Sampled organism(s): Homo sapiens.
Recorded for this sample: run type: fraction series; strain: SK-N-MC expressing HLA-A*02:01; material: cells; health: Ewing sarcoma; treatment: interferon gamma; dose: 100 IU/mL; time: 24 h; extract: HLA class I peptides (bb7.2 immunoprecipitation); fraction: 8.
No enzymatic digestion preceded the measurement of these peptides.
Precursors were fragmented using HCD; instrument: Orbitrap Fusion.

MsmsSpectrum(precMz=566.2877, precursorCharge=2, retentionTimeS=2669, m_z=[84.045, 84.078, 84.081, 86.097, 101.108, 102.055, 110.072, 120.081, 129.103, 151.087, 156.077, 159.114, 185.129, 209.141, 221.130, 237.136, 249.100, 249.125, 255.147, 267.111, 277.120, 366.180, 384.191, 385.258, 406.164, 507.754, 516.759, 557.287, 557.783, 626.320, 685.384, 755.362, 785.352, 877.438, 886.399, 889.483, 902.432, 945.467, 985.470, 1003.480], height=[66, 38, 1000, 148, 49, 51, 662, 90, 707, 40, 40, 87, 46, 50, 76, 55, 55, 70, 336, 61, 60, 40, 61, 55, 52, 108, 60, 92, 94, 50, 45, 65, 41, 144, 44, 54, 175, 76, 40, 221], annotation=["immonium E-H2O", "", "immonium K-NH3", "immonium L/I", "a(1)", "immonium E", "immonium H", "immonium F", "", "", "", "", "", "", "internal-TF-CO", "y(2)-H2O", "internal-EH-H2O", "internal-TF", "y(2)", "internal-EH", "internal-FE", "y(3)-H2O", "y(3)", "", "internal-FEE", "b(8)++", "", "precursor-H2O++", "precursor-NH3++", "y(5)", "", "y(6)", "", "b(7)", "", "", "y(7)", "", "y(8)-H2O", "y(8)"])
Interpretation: KTFEELEHV
How sure: 99%
Other candidates: none found
Mass error: +0.1 ppm
Explained intensity: 74%
Protein match: S1 RNA-binding domain-containing protein 1 (SRBD1, Q8N5C6)
Position in protein: 303-311
Protein's organism: Homo sapiens
Observed mass: 1130.561 Da